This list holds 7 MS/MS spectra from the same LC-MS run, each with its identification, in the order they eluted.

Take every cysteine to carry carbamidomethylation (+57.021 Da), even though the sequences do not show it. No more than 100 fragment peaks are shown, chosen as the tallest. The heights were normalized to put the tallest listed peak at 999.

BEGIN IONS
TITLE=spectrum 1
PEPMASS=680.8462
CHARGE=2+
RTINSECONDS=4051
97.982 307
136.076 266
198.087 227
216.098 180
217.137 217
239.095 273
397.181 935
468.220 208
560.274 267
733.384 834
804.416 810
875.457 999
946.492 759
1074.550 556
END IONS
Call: GTGAGAAAAAAAAGASSK (confidence 90%)
Molecular formula: C54H93N19O22 | Matched intensity: 81% | Stretches of unproven order: G1-G3, G5-A6, A10-K18
Annotated peaks:
| m/z | ion |
|---|---|
| 875.457 | y11 |
| 397.181 | b6-H2O |
| 733.384 | y9 |
| 804.416 | y10 |
| 946.492 | y12 |
| 1074.550 | y14 |
| 198.087 | b3-H2O |
| 468.220 | b7-H2O |
| 216.098 | b3 |

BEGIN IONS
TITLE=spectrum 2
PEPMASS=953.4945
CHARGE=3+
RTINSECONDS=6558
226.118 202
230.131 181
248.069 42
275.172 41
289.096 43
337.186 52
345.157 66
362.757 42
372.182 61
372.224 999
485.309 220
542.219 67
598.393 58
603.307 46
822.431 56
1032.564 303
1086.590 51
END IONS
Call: AICLLNHPIPNTNDAQSCQIIIPQK (confidence 90%)
Molecular formula: C123H204N36O38S2 | Matched intensity: 85% | Stretches of unproven order: A1-C3, L4-H7, P8-I9, P10-Q16, S17-I20, Q24-K25
Annotated peaks:
| m/z | ion |
|---|---|
| 372.224 | y3 |
| 1032.564 | b9 |
| 485.309 | y4 |
| 226.118 | int(PQ) |
| 542.219 | int(PNTND) |
| 345.157 | b3 |
| 598.393 | y5 |
| 822.431 | b7 |
| 1086.590 | y9 |
| 289.096 | int(CQ) |
| 248.069 | int(SC) |
| 275.172 | y2 |

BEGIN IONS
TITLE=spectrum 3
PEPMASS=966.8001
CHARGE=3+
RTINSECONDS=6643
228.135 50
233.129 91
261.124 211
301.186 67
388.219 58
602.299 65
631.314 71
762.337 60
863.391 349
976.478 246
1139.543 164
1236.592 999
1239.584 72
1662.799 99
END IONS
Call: AKCELSSTTQTDINLPYITMDQSGPK (confidence 90%)
Molecular formula: C122H200N32O45S2 | Matched intensity: 92% | Stretches of unproven order: A1-L5, S6-L15, T19-Q22, G24-K26
Annotated peaks:
| m/z | ion |
|---|---|
| 1236.592 | y11 |
| 863.391 | y8 |
| 976.478 | y9 |
| 261.124 | int(PY) |
| 1139.543 | y10 |
| 1662.799 | b15 |
| 233.129 | int(PY-CO) |
| 301.186 | y3 |
| 602.299 | b5 |
| 388.219 | y4 |
| 228.135 | int(IN) |

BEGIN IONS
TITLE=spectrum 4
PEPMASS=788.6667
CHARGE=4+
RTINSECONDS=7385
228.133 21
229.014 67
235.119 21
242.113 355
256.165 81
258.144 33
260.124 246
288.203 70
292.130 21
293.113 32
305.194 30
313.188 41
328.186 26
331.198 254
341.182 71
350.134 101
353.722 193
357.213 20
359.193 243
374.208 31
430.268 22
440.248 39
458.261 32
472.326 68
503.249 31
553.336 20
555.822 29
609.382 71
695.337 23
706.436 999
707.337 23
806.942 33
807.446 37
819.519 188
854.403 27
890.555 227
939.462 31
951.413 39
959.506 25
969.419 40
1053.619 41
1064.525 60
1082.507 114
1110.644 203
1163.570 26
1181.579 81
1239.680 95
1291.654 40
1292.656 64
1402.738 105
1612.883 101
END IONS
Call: TTGVVLDSGDGVTHTVPIYEGYALPHAILR (confidence 90%)
Molecular formula: C142H223N37O44 | Matched intensity: 85% | Stretches of unproven order: T1-G3, L6-V16, P17-I18, A27-I28, L29-R30
Annotated peaks:
| m/z | ion |
|---|---|
| 706.436 | y6 |
| 242.113 | b3-H2O |
| 331.198 | a4 |
| 260.124 | b3 |
| 359.193 | b4 |
| 890.555 | y8 |
| 1110.644 | y10 |
| 353.722 | y6²⁺ |
| 819.519 | y7 |
| 1402.738 | y12 |
| 350.134 | int(YEG) |
| 1612.883 | y14 |
| 1239.680 | y11 |
| 256.165 | int(GVV) |
| 609.382 | y5 |
| 341.182 | b4-H2O |
| 288.203 | y2 |
| 472.326 | y4 |
| 1053.619 | y9 |
| 440.248 | b5-H2O |
| 807.446 | y14²⁺+i |
| 258.144 | int(TGV) |
| 806.942 | y14²⁺ |
| 293.113 | int(YE) |
| 458.261 | b5 |
| 374.208 | int(PIY) |
| 503.249 | int(PIYE) |
| 305.194 | y5²⁺ |
| 555.822 | y10²⁺ |
| 328.186 | int(VLD) |
| 430.268 | a5 |
| 235.119 | int(PH) |
| 292.130 | int(GYA) |
| 357.213 | int(TGVV) |
| 553.336 | b6-H2O |

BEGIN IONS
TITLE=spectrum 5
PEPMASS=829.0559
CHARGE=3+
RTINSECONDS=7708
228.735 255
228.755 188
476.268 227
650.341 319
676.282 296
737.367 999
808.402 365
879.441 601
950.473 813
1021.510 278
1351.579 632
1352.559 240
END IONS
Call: LCYVAHDFESELAAAASSSSLEK (confidence 90%)
Molecular formula: C107H165N27O39S | Matched intensity: 87% | Stretches of unproven order: L1-E11, S20-K23
Annotated peaks:
| m/z | ion |
|---|---|
| 737.367 | y7 |
| 950.473 | y10 |
| 1351.579 | b11 |
| 879.441 | y9 |
| 808.402 | y8 |
| 650.341 | y6 |
| 676.282 | b11²⁺ |
| 1021.510 | y11 |
| 476.268 | y4 |

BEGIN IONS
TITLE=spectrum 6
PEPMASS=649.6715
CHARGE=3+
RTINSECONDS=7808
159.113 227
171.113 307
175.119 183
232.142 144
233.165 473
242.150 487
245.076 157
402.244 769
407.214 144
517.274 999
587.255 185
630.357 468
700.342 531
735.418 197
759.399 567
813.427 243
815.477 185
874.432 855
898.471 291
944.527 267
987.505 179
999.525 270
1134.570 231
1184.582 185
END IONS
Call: KNSPCILFIDEIDAVGR (confidence 99%)
Molecular formula: C85H139N23O27S | Matched intensity: 70% | Stretches of unproven order: K1-C5, A14-V15
Annotated peaks:
| m/z | ion |
|---|---|
| 517.274 | y5 |
| 874.432 | y8 |
| 402.244 | y4 |
| 759.399 | y7 |
| 700.342 | b6 |
| 630.357 | y6 |
| 171.113 | int(AV) |
| 813.427 | b7 |
| 1134.570 | y10 |
| 587.255 | b5 |
| 175.119 | y1 |
| 987.505 | y9 |
| 245.076 | int(DE) |
| 407.214 | b7²⁺ |
| 232.142 | y2 |

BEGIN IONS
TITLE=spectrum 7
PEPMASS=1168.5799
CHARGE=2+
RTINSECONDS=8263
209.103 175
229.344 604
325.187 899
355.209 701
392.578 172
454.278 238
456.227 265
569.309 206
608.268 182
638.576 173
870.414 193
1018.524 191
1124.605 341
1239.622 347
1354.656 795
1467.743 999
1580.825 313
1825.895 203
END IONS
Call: DGQPLNMILDDGGDLTNLVHAK (confidence 90%)
Molecular formula: C99H162N28O35S | Matched intensity: 84% | Stretches of unproven order: D1-Q3, P4-L5, N6-M7, G12-L18, H20-K22
Annotated peaks:
| m/z | ion |
|---|---|
| 1467.743 | y14 |
| 325.187 | int(PLN) |
| 1354.656 | y13 |
| 355.209 | y3 |
| 1239.622 | y12 |
| 1124.605 | y11 |
| 1580.825 | y15 |
| 456.227 | int(PLNM) |
| 454.278 | y4 |
| 569.309 | int(PLNMI) |
| 1825.895 | y17 |
| 1018.524 | y19²⁺ |
| 608.268 | b6-NH3 |
| 209.103 | int(HA) |

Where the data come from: Species of origin: Caenorhabditis elegans. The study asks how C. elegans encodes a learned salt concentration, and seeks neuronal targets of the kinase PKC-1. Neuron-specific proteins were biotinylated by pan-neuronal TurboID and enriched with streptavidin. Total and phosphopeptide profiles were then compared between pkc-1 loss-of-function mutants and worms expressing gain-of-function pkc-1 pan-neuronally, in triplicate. Protein cleavage by trypsin. Acquisition details: instrument Q Exactive HF, fragmentation HCD.